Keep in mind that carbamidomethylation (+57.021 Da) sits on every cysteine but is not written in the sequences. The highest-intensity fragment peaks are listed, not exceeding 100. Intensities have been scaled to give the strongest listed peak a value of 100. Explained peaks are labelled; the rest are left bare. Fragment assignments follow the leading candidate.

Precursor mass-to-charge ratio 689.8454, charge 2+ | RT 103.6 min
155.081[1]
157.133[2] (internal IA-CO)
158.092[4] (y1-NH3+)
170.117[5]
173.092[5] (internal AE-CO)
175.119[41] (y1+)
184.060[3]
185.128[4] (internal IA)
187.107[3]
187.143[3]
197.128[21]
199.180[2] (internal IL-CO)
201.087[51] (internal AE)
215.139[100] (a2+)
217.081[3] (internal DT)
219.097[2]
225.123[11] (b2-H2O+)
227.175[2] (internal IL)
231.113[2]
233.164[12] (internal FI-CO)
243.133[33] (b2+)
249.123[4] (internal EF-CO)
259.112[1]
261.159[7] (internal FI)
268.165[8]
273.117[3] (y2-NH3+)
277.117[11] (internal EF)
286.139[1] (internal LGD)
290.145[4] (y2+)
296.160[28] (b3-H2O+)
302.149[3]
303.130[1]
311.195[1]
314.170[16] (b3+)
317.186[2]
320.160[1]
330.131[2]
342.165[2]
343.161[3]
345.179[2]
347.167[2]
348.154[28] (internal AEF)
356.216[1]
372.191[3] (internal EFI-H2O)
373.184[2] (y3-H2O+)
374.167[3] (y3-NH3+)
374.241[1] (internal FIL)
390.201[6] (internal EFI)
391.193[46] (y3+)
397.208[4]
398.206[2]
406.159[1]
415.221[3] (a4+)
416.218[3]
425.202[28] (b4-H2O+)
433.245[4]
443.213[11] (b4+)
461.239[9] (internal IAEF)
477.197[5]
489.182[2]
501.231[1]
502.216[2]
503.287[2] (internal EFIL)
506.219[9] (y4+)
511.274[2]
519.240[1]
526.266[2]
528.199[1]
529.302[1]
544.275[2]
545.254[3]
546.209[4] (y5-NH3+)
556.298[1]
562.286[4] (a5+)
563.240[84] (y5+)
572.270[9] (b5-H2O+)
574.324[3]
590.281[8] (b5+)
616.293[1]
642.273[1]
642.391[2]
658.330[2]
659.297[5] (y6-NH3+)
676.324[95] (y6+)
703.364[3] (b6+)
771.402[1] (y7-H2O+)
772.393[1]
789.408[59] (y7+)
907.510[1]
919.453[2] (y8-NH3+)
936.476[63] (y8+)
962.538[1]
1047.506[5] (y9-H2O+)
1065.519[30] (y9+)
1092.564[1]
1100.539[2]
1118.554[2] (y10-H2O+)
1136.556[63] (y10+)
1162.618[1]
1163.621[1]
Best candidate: EIAEFILGDTDR
Confidence: near certain
Elemental formula: C60H95N15O22
Matched intensity: 88%
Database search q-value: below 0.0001
Order not shown by the fragments: E1-I2

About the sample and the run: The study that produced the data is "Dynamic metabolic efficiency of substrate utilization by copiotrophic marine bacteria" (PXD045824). Species in the dataset: Alteromonas macleodii and Ruegeria pomeroyi DSS-3. Experimental condition: strain: DSS-3; material: cells; medium: acetate. Peptides were generated by digestion with trypsin. These spectra were measured on Orbitrap Fusion.